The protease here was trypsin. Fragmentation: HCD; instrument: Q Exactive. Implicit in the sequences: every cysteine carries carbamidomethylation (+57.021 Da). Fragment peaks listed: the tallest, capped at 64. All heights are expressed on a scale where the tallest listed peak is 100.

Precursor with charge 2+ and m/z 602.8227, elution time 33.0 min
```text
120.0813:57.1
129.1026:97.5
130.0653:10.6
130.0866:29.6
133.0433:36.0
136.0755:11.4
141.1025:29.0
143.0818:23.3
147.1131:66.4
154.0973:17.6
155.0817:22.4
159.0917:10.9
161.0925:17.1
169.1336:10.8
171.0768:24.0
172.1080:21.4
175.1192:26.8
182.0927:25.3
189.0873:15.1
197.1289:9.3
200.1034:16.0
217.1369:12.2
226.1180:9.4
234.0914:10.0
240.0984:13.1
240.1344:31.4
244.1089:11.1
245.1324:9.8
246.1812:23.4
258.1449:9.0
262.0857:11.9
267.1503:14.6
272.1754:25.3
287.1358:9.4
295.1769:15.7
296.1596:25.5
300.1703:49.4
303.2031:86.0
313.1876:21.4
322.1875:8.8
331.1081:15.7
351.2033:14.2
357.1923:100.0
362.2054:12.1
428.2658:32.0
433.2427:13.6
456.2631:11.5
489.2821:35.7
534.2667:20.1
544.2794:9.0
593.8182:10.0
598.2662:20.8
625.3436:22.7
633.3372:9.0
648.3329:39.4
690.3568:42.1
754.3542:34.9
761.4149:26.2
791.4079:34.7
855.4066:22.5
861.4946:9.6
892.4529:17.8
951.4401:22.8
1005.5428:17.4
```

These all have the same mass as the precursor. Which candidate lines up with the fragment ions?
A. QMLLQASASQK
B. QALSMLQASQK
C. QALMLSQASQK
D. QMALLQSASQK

Option C: QALMLSQASQK. b and y ions matched: 4 for A, 7 for B, 9 for C and 5 for D.

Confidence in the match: high
What each peak is: {"129.1026": "y1-H2O", "130.0866": "y1-NH3", "147.1131": "y1", "172.1080": "a2", "182.0927": "b2-H2O", "200.1034": "b2", "258.1449": "y2-NH3", "287.1358": "internal SQA", "295.1769": "b3-H2O", "296.1596": "b3-NH3", "313.1876": "b3", "362.2054": "y3", "433.2427": "y4", "544.2794": "y5-NH3", "593.8182": "p-H2O^2", "648.3329": "y6", "761.4149": "y7", "892.4529": "y8", "1005.5428": "y9"}